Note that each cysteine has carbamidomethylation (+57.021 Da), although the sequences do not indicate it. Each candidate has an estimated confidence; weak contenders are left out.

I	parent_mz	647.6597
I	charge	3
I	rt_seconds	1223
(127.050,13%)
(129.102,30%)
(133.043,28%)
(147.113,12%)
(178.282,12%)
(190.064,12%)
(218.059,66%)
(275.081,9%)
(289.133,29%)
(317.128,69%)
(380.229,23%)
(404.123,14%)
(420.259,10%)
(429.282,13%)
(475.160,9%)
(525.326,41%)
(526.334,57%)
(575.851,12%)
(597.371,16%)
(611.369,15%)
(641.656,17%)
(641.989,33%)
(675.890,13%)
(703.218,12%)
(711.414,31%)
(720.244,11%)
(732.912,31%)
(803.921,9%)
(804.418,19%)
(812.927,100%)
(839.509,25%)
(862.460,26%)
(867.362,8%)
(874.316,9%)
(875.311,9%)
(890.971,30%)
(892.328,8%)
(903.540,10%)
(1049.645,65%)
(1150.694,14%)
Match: CGVCNEATPIKNAPPGKK [confident, 99%]
Mods: only the fixed ones
Theoretical neutral mass: 1939.9608 Da
Source protein: Type 1 phosphatidylinositol 4,5-bisphosphate 4-phosphatase (PIP4P1, Q86T03)
Position in protein: 104-121
Measured neutral mass: 1939.957 Da
Residues whose order the peaks leave open: P9-I10, P15-K17
Peak annotations: y1 at 147.113, y4 at 429.282, y5 at 526.334, y6 at 597.371, y7 at 711.414, y8 at 839.509, y8(2+) at 420.259, y10 at 1049.645, y10(2+) at 525.326, y11 at 1150.694, y11(2+) at 575.851, y12(2+) at 611.369, y13(2+) at 675.890, y14(2+) at 732.912, y15(2+) at 812.927, y16(2+) at 862.460, y17(2+) at 890.971, b2 at 218.059, b3 at 317.128, b6 at 720.244, b8 at 892.328, y1-H2O at 129.102, y15-H2O(2+) at 803.921, y15-NH3(2+) at 804.418, b6-NH3 at 703.218, b8-H2O at 874.316, a1 at 133.043, a2 at 190.064, a3 at 289.133, precursor-H2O(3+) at 641.656, precursor-NH3(3+) at 641.989, CN internal at 275.081, PPGK internal at 380.229, CNE internal at 404.123, CNEA internal at 475.160, b8-H2O iso1 at 875.311

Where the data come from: The sample under study is from Homo sapiens. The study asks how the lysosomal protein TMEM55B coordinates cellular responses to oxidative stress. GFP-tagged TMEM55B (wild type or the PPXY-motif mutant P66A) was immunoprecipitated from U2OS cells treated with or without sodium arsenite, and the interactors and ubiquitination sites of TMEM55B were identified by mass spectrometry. Experimental condition: strain: U2OS; material: cells; genotype: overexpression of TMEM55B-GFP; extract: GFP immunoprecipitation, gel bands. Cleavage enzyme: trypsin. Precursors were fragmented using HCD; instrument: Orbitrap Fusion Lumos.